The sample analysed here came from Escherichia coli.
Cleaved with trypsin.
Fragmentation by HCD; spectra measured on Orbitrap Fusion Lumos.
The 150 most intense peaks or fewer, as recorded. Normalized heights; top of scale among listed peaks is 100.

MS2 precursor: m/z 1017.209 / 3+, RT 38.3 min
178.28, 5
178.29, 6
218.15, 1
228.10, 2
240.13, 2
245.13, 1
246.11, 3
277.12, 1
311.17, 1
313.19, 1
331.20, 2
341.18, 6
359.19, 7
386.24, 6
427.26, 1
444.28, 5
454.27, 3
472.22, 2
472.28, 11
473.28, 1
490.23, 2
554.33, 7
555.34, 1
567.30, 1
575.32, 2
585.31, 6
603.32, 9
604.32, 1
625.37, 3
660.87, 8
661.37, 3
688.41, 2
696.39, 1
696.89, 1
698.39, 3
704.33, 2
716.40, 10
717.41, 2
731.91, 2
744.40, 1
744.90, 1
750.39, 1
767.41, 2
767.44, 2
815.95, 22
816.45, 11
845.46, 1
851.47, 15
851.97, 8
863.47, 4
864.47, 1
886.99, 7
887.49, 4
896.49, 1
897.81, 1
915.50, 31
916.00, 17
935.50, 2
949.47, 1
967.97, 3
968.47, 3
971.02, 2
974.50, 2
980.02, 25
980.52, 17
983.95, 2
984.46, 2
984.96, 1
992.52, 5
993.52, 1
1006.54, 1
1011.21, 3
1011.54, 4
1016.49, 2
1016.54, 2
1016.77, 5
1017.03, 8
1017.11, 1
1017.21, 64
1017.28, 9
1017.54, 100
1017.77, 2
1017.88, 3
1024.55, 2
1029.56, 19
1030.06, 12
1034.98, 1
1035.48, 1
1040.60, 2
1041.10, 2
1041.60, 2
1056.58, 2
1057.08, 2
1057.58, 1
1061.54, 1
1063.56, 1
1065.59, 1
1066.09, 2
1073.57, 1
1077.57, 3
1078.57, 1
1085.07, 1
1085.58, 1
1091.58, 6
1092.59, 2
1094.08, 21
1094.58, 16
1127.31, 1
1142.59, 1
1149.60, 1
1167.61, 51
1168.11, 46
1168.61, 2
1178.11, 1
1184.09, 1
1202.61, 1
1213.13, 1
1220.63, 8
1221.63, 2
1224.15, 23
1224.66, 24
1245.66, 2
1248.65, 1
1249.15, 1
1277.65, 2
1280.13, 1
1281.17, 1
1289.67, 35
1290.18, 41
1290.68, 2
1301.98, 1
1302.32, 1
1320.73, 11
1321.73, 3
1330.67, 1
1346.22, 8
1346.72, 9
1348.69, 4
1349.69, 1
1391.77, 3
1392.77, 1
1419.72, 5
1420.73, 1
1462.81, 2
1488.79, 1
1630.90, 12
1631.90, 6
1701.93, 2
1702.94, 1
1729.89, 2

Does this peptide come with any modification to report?
Modifications to report: none.

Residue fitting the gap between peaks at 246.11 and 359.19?
For a gap of 113.08, the match is leucine or isoleucine (L/I), with residue mass 113.08.

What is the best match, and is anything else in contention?
TGSLIMIFEVEGAAPAAAPAKQEAAAPAPAAK (confidence 0.99)

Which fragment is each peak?
y2 = 218.15, y4 = 386.24, y6 = 554.33, y7 = 625.37, y7(2+) = 313.19, y9 = 767.44, y10 = 896.49, y11 = 1024.55, y14 = 1320.73, y14(2+) = 660.87, y15 = 1391.77, y15(2+) = 696.39, y16 = 1462.81, y16(2+) = 731.91, y18 = 1630.90, y18(2+) = 815.95, y19 = 1701.93, y19(2+) = 851.47, y20(2+) = 886.99, y21(2+) = 915.50, y22(2+) = 980.02, y23(2+) = 1029.56, y24(2+) = 1094.08, y25(2+) = 1167.61, y26(2+) = 1224.15, y27(2+) = 1289.67, y28(2+) = 1346.22, b3 = 246.11, b4 = 359.19, b5 = 472.28, b6 = 603.32, b7 = 716.40, b8 = 863.47, b9 = 992.52, b10 = 1091.58, b11 = 1220.63, b12 = 1277.65, b13 = 1348.69, b14 = 1419.72, b18 = 1729.89, b22(2+) = 1077.57, b25(2+) = 1213.13, b26(2+) = 1248.65, y11-18 = 1006.54, y22-18(2+) = 971.02, y24-18(2+) = 1085.07, y27-17(2+) = 1281.17, b3-18 = 228.10, b4-18 = 341.18, b5-18 = 454.27, b6-18 = 585.31, b7-18 = 698.39, b8-18 = 845.46, b9-18 = 974.50, b10-18 = 1073.57, b11-18 = 1202.61, b13-18 = 1330.67, a4 = 331.20, a5 = 444.28, a6 = 575.32, a7 = 688.41, parent-18(3+) = 1011.21, parent(3+) = 1017.21, int(AAP) = 240.13, int(IM) = 245.13, int(FE) = 277.12, int(AAPA) = 311.17, b5 M+1 = 473.28, y6 M+1 = 555.34, b6 M+1 = 604.32, y14(2+) M+1 = 661.37, y15(2+) M+1 = 696.89, b7 M+1 = 717.41, y18(2+) M+1 = 816.45, y19(2+) M+1 = 851.97, b8 M+1 = 864.47, y20(2+) M+1 = 887.49, y21(2+) M+1 = 916.00, y22(2+) M+1 = 980.52, b9 M+1 = 993.52, parent-18(3+) M+1 = 1011.54, parent(3+) M+1 = 1017.54, parent(3+) M+2 = 1017.88, y23(2+) M+1 = 1030.06, y24-18(2+) M+1 = 1085.58, b10 M+1 = 1092.59, y24(2+) M+1 = 1094.58, y25(2+) M+1 = 1168.11, y25(2+) M+2 = 1168.61, b11 M+1 = 1221.63, y26(2+) M+1 = 1224.66, b26(2+) M+1 = 1249.15, y27(2+) M+1 = 1290.18, y27(2+) M+2 = 1290.68, y14 M+1 = 1321.73, y28(2+) M+1 = 1346.72, b13 M+1 = 1349.69, y15 M+1 = 1392.77, b14 M+1 = 1420.73, y18 M+1 = 1631.90, y19 M+1 = 1702.94

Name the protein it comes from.
Dihydrolipoyllysine-residue acetyltransferase component of pyruvate dehydrogenase complex (aceF, P06959), residues 271 to 302.

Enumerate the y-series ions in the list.
y2, y4, y6, y7, y9, y10, y11, y14, y15, y16, y18, y19, y20, y21, y22, y23, y24, y25, y26, y27 and y28.

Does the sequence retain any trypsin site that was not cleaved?
Yes; the enzyme missed 1, after K21.

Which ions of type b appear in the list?
b3, b4, b5, b6, b7, b8, b9, b10, b11, b12, b13, b14, b18, b22, b25 and b26.